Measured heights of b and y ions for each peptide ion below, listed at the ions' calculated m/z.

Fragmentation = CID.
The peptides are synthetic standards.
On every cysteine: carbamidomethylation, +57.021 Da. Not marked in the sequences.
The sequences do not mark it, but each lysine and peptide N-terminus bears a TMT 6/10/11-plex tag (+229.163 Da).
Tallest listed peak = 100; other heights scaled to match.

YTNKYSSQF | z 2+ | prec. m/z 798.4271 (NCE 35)
> 393.2336:13 [b1]
> 468.2089:3 [y4]
> 483.2946:18 [b4^2]
> 494.2812:6 [b2]
> 551.7902:5 [y7^2]
> 564.8263:39 [b5^2]
> 602.3140:1 [y8^2]
> 608.3242:50 [b3]
> 631.2722:2 [y5]
> 651.8583:33 [b7^2]
> 715.8876:100 [b8^2]
> 965.5820:7 [b4]
> 988.5301:8 [y6]
> 1102.5730:12 [y7]
> 1128.6454:7 [b5]
> 1203.6207:25 [y8]
> 1215.6774:5 [b6]
> 1302.7095:4 [b7]

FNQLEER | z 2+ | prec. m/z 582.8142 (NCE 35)
> 175.1190:10 [y1]
> 304.1616:60 [y2]
> 377.2386:6 [b1]
> 394.6985:1 [y6^2]
> 433.2041:1 [y3]
> 491.2816:5 [b2]
> 546.2882:3 [y4]
> 619.3401:14 [b3]
> 674.3468:3 [y5]
> 732.4242:20 [b4]
> 788.3897:11 [y6]
> 861.4668:100 [b5]
> 990.5094:30 [b6]

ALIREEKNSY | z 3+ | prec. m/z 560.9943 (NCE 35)
> 182.0812:10 [y1]
> 269.1132:20 [y2]
> 301.2073:37 [b1]
> 342.2419:61 [b4^2]
> 370.7107:2 [y4^2]
> 383.1561:5 [y3]
> 406.7632:39 [b5^2]
> 414.2914:98 [b2]
> 435.2319:7 [y5^2]
> 499.7532:12 [y6^2]
> 527.3754:100 [b3]
> 577.8038:12 [y7^2]
> 634.3458:20 [y8^2]
> 649.9135:10 [b7^2]
> 683.4766:7 [b4]
> 690.8879:81 [y9^2]
> 706.9349:10 [b8^2]
> 740.4140:76 [y4]
> 750.4509:7 [b9^2]
> 812.5192:5 [b5]
> 869.4566:37 [y5]
> 941.5618:12 [b6]
> 998.4992:27 [y6]

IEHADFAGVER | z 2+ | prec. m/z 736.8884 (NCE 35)
> 266.1479:3 [y5^2]
> 343.2543:10 [b1]
> 397.1956:96 [y7^2]
> 398.2136:25 [b5^2]
> 403.2299:1 [y3]
> 432.7141:1 [y8^2]
> 460.2514:4 [y4]
> 472.2969:32 [b2]
> 501.2436:2 [y9^2]
> 507.2663:6 [b7^2]
> 531.2885:5 [y5]
> 535.7770:25 [b8^2]
> 565.7649:3 [y10^2]
> 585.3113:5 [b9^2]
> 609.3558:12 [b3]
> 649.8326:8 [b10^2]
> 678.3569:100 [y6]
> 680.3929:28 [b4]
> 793.3839:9 [y7]
> 795.4199:82 [b5]
> 864.4210:14 [y8]
> 942.4882:6 [b6]
> 1001.4799:27 [y9]
> 1013.5254:7 [b7]
> 1070.5469:4 [b8]
> 1130.5225:22 [y10]
> 1169.6152:4 [b9]
> 1298.6578:13 [b10]

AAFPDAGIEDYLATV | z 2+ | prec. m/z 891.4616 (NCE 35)
> 301.2073:6 [b1]
> 372.2444:18 [b2]
> 519.3129:88 [b3]
> 681.3454:12 [y6]
> 731.3926:29 [b5]
> 802.4297:29 [b6]
> 810.3880:29 [y7]
> 859.4511:53 [b7]
> 972.5352:65 [b8]
> 980.4935:12 [y9]
> 1101.5778:29 [b9]
> 1216.6047:76 [b10]
> 1263.6104:59 [y12]
> 1379.6681:88 [b11]
> 1410.6787:12 [y13]
> 1481.7158:6 [y14]
> 1492.7521:100 [b12]
> 1563.7892:18 [b13]

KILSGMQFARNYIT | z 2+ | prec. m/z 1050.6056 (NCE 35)
> 587.4281:29 [b1]
> 608.8781:5 [b7^2]
> 666.3569:3 [y5]
> 682.4122:10 [b8^2]
> 700.5121:13 [b2]
> 717.9308:8 [b9^2]
> 737.3940:6 [y6]
> 757.3952:2 [y13^2]
> 795.9813:27 [b10^2]
> 813.5963:17 [b3]
> 853.0028:19 [b11^2]
> 884.4625:10 [y7]
> 900.6282:8 [b4]
> 934.5345:100 [b12^2]
> 957.6497:7 [b5]
> 991.0765:89 [b13^2]
> 1012.5211:3 [y8]
> 1088.6902:6 [b6]
> 1143.5615:3 [y9]
> 1200.5830:11 [y10]
> 1216.7488:13 [b7]
> 1287.6150:18 [y11]
> 1363.8173:5 [b8]
> 1400.6991:17 [y12]
> 1434.8544:6 [b9]
> 1513.7832:15 [y13]

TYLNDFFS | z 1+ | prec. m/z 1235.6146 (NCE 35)
> 494.2812:8 [b2]
> 607.3653:11 [b3]
> 721.4082:13 [b4]
> 836.4351:100 [b5]
> 905.4039:1 [y7]
> 983.5035:52 [b6]
> 1130.5720:65 [b7]

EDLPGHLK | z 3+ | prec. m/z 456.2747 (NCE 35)
> 313.7130:32 [y3^2]
> 342.2237:4 [y4^2]
> 359.2128:3 [b1]
> 376.2757:35 [y1]
> 390.7501:20 [y5^2]
> 439.7321:58 [b6^2]
> 447.2921:100 [y6^2]
> 474.2397:62 [b2]
> 489.3598:77 [y2]
> 496.2741:7 [b7^2]
> 504.8056:3 [y7^2]
> 587.3238:24 [b3]
> 626.4187:4 [y3]
> 683.4402:8 [y4]
> 684.3766:3 [b4]
> 741.3980:36 [b5]
> 780.4929:1 [y5]
> 878.4570:1 [b6]

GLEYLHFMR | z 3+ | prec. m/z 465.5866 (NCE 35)
> 175.1190:7 [y1]
> 287.1917:1 [b1]
> 295.6470:78 [y4^2]
> 306.1594:31 [y2]
> 352.1891:16 [y5^2]
> 400.2757:8 [b2]
> 433.7207:36 [y6^2]
> 453.2278:95 [y3]
> 471.7660:15 [b6^2]
> 498.2420:3 [y7^2]
> 529.3184:56 [b3]
> 545.3002:13 [b7^2]
> 554.7841:3 [y8^2]
> 590.2867:100 [y4]
> 610.8204:7 [b8^2]
> 692.3817:79 [b4]
> 703.3708:9 [y5]
> 805.4657:56 [b5]
> 866.4341:2 [y6]